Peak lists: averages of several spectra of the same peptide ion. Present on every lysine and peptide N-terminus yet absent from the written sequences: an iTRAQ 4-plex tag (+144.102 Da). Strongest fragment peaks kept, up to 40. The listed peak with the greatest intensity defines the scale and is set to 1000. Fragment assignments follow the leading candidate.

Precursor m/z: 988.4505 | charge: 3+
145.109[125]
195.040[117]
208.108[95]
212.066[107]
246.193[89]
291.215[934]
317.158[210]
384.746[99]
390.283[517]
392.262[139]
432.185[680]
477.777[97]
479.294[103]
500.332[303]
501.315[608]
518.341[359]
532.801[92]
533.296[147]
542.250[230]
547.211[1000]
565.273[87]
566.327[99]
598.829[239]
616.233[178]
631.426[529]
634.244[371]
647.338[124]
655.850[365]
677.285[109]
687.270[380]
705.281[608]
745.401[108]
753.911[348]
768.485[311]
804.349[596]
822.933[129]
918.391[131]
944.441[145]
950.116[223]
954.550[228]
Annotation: y1+ +K = 291.215; y2+ +V = 390.283; y3+ +Q = 518.341; y4+ +I = 631.426; y5+ +H = 768.485; y5++ = 384.746; y7+ +GE = 954.550; y7++ = 477.777; y9++ +NQ = 598.829; y10++ +N = 655.850; y12++ +PV = 753.911; b2+ +GD = 317.158; b3+ +D = 432.185; b4+ +D = 547.211; b5+ +S = 634.244; b6+ +A = 705.281; b7+ +V = 804.349; b8+ +N = 918.391; y3-H2O+ = 500.332; y3-NH3+ = 501.315; y8-H2O++ = 532.801; y8-NH3++ = 533.296; y10-NH3++ = 647.338; y12-NH3++ = 745.401; b5-H2O+ = 616.233; b6-H2O+ = 687.270; a6+ = 677.285; intact tag = 145.109
Match: GDDDSAVNNNGSS(+79.97)PVNNQGEHIQVK (confidence 0.80); alternatively GDDDSAVNNNGS(+79.97)SPVNNQGEHIQVK (confidence 0.20)
The site of the modification is ambiguous.

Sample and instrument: This one is from Plasmodium falciparum. Tandem mass spectra were obtained by HCD.